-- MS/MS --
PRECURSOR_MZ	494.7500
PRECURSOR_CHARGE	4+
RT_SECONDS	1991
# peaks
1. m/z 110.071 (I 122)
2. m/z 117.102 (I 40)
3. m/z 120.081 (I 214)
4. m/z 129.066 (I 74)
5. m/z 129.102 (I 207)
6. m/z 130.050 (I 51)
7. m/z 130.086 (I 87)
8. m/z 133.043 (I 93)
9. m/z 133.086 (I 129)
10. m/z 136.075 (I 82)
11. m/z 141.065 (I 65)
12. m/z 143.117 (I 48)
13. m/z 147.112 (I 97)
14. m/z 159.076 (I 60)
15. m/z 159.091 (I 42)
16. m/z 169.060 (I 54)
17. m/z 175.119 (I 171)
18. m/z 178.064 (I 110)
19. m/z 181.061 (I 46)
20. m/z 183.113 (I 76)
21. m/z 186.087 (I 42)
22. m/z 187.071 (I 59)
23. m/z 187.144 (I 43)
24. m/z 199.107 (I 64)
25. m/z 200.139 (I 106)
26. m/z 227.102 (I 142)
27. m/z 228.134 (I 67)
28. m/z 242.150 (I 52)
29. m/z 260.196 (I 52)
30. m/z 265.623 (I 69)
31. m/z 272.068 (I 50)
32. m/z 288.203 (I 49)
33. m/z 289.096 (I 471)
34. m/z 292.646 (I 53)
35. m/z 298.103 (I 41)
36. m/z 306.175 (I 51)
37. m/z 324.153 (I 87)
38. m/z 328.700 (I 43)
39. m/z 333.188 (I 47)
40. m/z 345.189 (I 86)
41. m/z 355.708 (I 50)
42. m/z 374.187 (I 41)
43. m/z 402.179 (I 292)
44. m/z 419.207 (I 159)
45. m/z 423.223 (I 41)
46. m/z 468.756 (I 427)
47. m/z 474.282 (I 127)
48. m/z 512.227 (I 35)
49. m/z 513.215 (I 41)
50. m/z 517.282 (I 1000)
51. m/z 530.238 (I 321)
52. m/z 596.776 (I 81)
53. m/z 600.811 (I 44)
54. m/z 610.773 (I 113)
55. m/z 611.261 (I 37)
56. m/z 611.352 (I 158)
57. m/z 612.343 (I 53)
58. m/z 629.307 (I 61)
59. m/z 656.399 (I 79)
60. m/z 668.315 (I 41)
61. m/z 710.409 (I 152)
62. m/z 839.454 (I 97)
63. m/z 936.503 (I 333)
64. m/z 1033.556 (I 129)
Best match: C(cam)QLQVQGEPPEVHWLR, probability 99%
Monoisotopic mass: 1974.9734 Da; Error: -1.3 ppm; Intensity explained: 67%; From protein: Tyrosine-protein kinase receptor UFO (AXL, P30530); Order taken from the database: C1-Q2, Q6-E8
Fragment annotation: y8(2+) 517.282, b2 289.096, y7(2+) 468.756, y7 936.503, b4 530.238, b3 402.179, y1 175.119, y5 710.409, int EP 227.102, y8 1033.556, y3 474.282, imm(H) 110.071, int QV-28 200.139, y6 839.454, a1 133.043, int EPP 324.153, y8(3+) 345.189, int QV 228.134, int EP-28 199.107, b5 629.307, int GE-28 159.076, int GE 187.071, int GE-18 169.060, int QL 242.150, y4(2+) 306.175, y5(2+) 355.708, b2-17 272.068, y2 288.203, imm(W) 159.091, int QG 186.087, int PPEV 423.223, b4-17 513.215, a3 374.187, b4-18 512.227

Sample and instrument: Sampled organism(s): Homo sapiens. Experimental condition: material: urine; clinical group: healthy; extract: protein fraction (ultrafiltration retentate, digested); fraction: fraction 6; method: LC-MS/MS, Q Exactive. Fragmentation type: HCD.